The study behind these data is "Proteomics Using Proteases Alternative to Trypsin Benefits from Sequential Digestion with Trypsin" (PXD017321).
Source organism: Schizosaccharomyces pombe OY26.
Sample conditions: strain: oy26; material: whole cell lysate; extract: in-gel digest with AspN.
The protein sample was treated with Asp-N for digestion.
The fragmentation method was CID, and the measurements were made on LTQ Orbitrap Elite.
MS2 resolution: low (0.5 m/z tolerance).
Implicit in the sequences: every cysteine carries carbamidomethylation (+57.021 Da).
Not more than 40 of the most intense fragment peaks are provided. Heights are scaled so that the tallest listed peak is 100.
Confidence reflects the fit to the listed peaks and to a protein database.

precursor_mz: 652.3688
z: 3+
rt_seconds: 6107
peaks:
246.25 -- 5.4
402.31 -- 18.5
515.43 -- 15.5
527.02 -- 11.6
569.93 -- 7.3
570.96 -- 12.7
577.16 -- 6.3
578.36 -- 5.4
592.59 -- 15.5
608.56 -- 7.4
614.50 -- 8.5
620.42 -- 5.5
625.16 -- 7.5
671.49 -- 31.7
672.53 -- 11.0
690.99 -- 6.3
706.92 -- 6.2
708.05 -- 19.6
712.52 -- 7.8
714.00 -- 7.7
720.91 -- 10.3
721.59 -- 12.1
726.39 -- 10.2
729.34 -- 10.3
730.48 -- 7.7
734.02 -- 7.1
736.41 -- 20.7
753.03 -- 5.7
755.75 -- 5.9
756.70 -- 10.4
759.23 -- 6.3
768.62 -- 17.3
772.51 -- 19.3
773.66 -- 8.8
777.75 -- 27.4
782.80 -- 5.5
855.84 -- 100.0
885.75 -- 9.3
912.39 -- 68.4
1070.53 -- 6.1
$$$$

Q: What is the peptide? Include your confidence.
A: DDLKGGVAGGSILTGVLRLN (firm, 99%)

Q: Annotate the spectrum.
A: y2 at 246.25, y3 at 402.31, y4 at 515.43, b12-H2O++ at 527.02, b18+++ at 570.96, b13++ at 592.59, y5 at 614.50, y6 at 671.49, y6 isotope at 672.53, y15++ at 714.00, b16++ at 720.91, b17-H2O++ at 768.62, y7 at 772.51, y7 isotope at 773.66, b17++ at 777.75, b18++ at 855.84, y8 at 885.75, b19++ at 912.39, b12 at 1070.53

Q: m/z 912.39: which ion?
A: Ion b19++ is the peak at m/z 912.39: the first 19 residues (DDLKGGVAGGSILTGVLRL), charge 2+.

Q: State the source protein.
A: Eukaryotic translation initiation factor 2 subunit gamma (tif213, Q09130), residues 252 to 271.